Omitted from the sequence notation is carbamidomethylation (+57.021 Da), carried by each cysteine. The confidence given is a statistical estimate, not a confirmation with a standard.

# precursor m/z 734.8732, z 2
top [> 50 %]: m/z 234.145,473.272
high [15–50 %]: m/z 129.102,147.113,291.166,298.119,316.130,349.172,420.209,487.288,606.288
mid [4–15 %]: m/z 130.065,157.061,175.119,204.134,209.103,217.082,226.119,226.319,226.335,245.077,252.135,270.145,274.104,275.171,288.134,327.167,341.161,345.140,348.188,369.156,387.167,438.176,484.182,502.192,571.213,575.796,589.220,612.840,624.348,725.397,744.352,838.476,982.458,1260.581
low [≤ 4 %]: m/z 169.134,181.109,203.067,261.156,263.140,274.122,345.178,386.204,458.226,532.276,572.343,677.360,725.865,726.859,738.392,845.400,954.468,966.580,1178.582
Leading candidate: DESGNKITHPVSGK (high)
Formula: C61H101N19O23
Error: +0.1 ppm
Share of listed intensity explained: 27%
Bond coverage: 10 of 13
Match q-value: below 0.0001
Protein match: ADP-ribose pyrophosphatase, mitochondrial (Nudt9, Q5XIG0)
Taxon: Rattus norvegicus
Measured neutral mass: 1467.732 Da
Order not shown by the fragments: S3-N5, P10-V11
Peak identities: 147.113: y1; 204.134: y2; 291.166: y3; 487.288: y5; 624.348: y6; 725.397: y7; 838.476: y8; 966.580: y9; 612.840: y12(2+); 677.360: y13(2+); 245.077: b2; 744.352: b7; 845.400: b8; 982.458: b9; 1178.582: b11; 129.102: y1-H2O; 217.082: a2; 954.468: a9; 725.865: precursor-H2O(2+); 274.104: ESG internal

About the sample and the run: Origin (species): Rattus norvegicus. Sample conditions: strain: Brown Norway; material: visual cortex; treatment: orchiectomy. Protease: trypsin. The instrument used was Orbitrap Exploris 480.